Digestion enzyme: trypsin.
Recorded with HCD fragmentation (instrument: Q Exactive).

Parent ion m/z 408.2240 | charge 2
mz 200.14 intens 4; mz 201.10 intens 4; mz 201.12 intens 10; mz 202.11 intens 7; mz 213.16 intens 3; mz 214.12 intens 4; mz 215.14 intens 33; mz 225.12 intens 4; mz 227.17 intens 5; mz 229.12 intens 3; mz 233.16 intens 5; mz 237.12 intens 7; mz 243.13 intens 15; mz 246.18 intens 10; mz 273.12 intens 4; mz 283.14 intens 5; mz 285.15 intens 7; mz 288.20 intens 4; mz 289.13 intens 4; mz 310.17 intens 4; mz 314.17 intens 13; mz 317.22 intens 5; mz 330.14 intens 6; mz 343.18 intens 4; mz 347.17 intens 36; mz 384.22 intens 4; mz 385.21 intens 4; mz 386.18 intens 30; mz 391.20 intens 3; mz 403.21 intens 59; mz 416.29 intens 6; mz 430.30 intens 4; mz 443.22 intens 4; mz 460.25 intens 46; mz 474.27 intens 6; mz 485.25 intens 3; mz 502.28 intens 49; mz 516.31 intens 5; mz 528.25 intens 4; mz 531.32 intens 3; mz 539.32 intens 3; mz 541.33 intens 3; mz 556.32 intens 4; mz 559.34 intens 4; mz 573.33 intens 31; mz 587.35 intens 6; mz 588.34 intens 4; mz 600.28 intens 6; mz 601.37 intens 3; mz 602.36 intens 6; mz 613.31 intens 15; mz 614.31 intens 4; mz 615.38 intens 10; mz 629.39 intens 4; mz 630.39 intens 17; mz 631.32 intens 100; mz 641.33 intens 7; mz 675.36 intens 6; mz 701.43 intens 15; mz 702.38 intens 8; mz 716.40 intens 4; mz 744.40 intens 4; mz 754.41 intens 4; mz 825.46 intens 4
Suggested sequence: ALEVPMR (firm, 99%)
Modified residues: none | Theoretical neutral mass: 814.4371 Da | Precursor error: -4.5 ppm | Share of listed intensity explained: 44% | Cleavages seen: 5 of 6 | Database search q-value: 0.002 | Observed mass: 814.433 Da | Order not fixed by the main ion series: P5-M6
Peak identities: {"201.12": "EV-CO internal", "229.12": "EV internal", "243.13": "y4-NH3 2+", "289.13": "y2-NH3", "314.17": "b3", "386.18": "y3-NH3", "403.21": "y3", "485.25": "y4-NH3", "502.28": "y4", "613.31": "y5-H2O", "631.32": "y5", "641.33": "b6", "744.40": "y6"}